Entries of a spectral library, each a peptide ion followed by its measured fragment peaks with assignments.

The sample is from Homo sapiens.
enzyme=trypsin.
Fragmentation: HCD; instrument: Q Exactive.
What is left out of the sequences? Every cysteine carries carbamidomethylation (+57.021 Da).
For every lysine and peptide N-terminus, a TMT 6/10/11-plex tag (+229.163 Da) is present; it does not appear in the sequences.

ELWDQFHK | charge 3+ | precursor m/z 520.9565
120.081 389 Imm-F
136.076 70
149.045 55
156.077 64
159.092 191 Imm-W
167.056 199
169.052 56
173.150 44
175.119 77
186.153 45
188.160 79
217.134 43
223.064 39
225.043 48
226.119 37
230.170 903 whole tag
244.093 41 int DQ
248.181 861
257.171 441 y2 2+
281.050 44
283.048 42
293.185 46
299.062 397
301.059 365
301.244 42
313.244 37
315.694 53
329.239 63
331.220 93 a1
343.255 55
344.977 75
346.974 121
359.213 385 b1
361.026 75
365.239 170
375.274 46
376.276 999 y1
386.222 75 y4-NH3 2+
386.260 46
417.036 45
442.323 37
444.301 68 a2
448.276 41
470.787 51
472.297 354 b2
475.344 49
484.784 114
489.360 48
495.324 40 y2-H2O
499.344 140
513.335 405 y2
515.302 101
572.345 41
600.356 39
612.427 48
630.383 71 a3
644.346 91
658.377 142 b3
660.405 91 y3
771.436 39 y4-NH3
773.404 571 b4
790.431 77
873.468 53 a5
901.463 146 b5
Conf.: 0.99

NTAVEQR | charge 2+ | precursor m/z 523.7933
121.597 26
122.235 22
141.296 27
149.189 28
152.715 26
154.959 29
157.109 30 y1-H2O
158.092 91 y1-NH3
159.912 27
164.129 25
170.006 28
175.119 451 y1
226.119 53
227.103 43
230.170 405 whole tag
240.098 73
248.181 58
251.790 37
258.652 70
273.318 43
285.166 46 y2-H2O
286.151 168 y2-NH3
303.178 999 y2
309.156 55
344.213 235 b1
368.673 38
380.157 99
396.619 40
398.023 58
398.167 74
408.908 52
432.221 65 y3
440.121 42
445.262 369 b2
465.803 45
472.272 57
488.304 62 a3
492.274 58
501.779 72
515.289 61
515.522 53
516.298 869 b3
587.371 62 a4
602.327 104 y5
615.366 784 b4
703.374 177 y6
716.415 163 a5
744.407 582 b5
817.417 222
843.288 61
848.436 58
874.441 58
888.455 237
889.452 504
891.463 302
892.462 872
1030.861 66
Conf.: 0.99

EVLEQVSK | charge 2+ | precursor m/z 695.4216
136.076 26
155.127 16
171.361 16
173.149 88
175.119 73
175.156 39
186.153 70
188.159 23
201.123 22
205.029 14
217.607 17
229.167 20
230.170 999 whole tag
235.006 14
247.195 16
248.181 108
258.108 17 int EQ
268.406 18
287.981 17
308.200 17
316.218 136
330.307 18
331.218 208 a1
344.213 498
358.208 19
359.213 498 b1
376.275 211 y1
383.059 21
387.290 16
403.250 186
413.233 27
430.286 112 a2
431.245 467
458.281 367 b2
463.307 357 y2
543.370 67 a3
550.318 219
562.376 190 y3
571.365 185 b3
578.313 264
579.298 83
596.323 346
655.823 105
672.416 86 a4
677.380 112
678.367 176
686.908 69 prec-NH3 2+
690.434 176 y4
700.408 265 b4
750.426 20
800.471 86 a5
819.480 213 y5
828.466 346 b5
892.438 22
927.534 162 b6
932.564 185 y6
1014.567 72 b7
1031.627 142 y7
1153.193 21
1160.666 35
1235.717 618
1248.140 24
1320.612 22
1392.207 27
Conf.: 0.99

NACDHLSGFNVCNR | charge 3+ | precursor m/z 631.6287
120.081 49 Imm-F
133.043 31 Imm-C(cam)
158.093 38 y1-NH3
175.119 170 y1
223.156 32 int HL-CO
225.098 103 y3 2+
230.170 150 whole tag
236.067 29
242.640 39
248.181 29
251.150 34 int HL
253.093 27 int DH
262.118 36 int FN
272.136 50 y2-NH3
289.162 32 y2
292.129 28 int SGF
301.208 58
344.213 134 b1
376.276 39
387.256 47 a2
391.184 126
400.190 788
405.181 33 b5-H2O 2+
406.171 40 int SGFN
414.187 354 b5 2+
414.291 40
415.140 35
415.251 115 b2
415.294 83
432.166 81 y3-NH3
432.277 38
449.193 63 y3
456.732 35
470.729 38 b6 2+
484.272 41
487.307 43
505.240 64 b7-H2O 2+
514.245 41 b7 2+
533.753 31
542.756 36 b8 2+
547.286 64 a3
548.260 45 y4
575.281 150 b3
586.377 41
592.306 42
609.359 27
609.856 31
618.324 65
645.280 30 y5-NH3
662.303 77 y5
690.309 999 b4
799.373 44 a5
809.371 76 y6
827.368 117 b5
845.493 39
862.416 28
866.394 191 y7
935.418 29 y8-H2O
936.405 52 y8-NH3
953.427 504 y8
1066.511 155 y9
1104.605 47
1106.616 49
1107.619 83
Conf.: 0.99